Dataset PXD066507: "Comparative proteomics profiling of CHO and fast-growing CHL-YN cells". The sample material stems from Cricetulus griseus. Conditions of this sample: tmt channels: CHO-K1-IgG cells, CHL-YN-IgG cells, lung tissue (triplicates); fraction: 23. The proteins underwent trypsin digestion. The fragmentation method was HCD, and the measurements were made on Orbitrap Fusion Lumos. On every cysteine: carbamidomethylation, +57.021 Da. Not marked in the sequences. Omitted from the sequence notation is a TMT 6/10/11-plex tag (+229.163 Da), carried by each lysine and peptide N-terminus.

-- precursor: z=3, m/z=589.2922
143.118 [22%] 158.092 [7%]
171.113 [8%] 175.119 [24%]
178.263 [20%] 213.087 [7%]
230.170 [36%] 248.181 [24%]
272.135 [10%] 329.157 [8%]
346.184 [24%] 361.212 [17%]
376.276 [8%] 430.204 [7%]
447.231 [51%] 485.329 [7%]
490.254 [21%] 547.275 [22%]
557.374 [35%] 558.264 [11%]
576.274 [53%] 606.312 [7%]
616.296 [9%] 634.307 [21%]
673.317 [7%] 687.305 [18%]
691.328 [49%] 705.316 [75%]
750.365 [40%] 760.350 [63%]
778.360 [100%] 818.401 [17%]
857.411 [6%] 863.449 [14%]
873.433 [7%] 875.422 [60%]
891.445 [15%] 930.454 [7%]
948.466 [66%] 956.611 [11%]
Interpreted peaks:
175.119 → y1+
346.184 → y3+
447.231 → y4+
576.274 → y5+
705.316 → y6+
818.401 → y7+
875.422 → y8+
361.212 → b1+
490.254 → b2+
547.275 → b3+
634.307 → b4+
691.328 → b5+
778.360 → b6+
891.445 → b7+
948.466 → b8+
158.092 → y1-NH3+
272.135 → y2-NH3+
329.157 → y3-NH3+
430.204 → y4-NH3+
558.264 → y5-H2O+
687.305 → y6-H2O+
857.411 → y8-H2O+
616.296 → b4-H2O+
673.317 → b5-H2O+
760.350 → b6-H2O+
873.433 → b7-H2O+
930.454 → b8-H2O+
606.312 → a4+
750.365 → a6+
863.449 → a7+
143.118 → internal LG-CO
171.113 → internal LG
230.170 → whole tag
Ranked matches:
1. MEGSGSLGLEETGNR (99%)
Formula: C68[13C]4H121N20[15N]O28S
Error: +1.8 ppm
Share of listed intensity explained: 89%
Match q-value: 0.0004
Protein match: Nuclear inhibitor of protein phosphatase 1 (Ppp1r8, G3H203)
Residues: 238-252
Protein's organism: Cricetulus griseus
Neutral mass: 1764.855 Da
Residues whose order the peaks leave open: G13-N14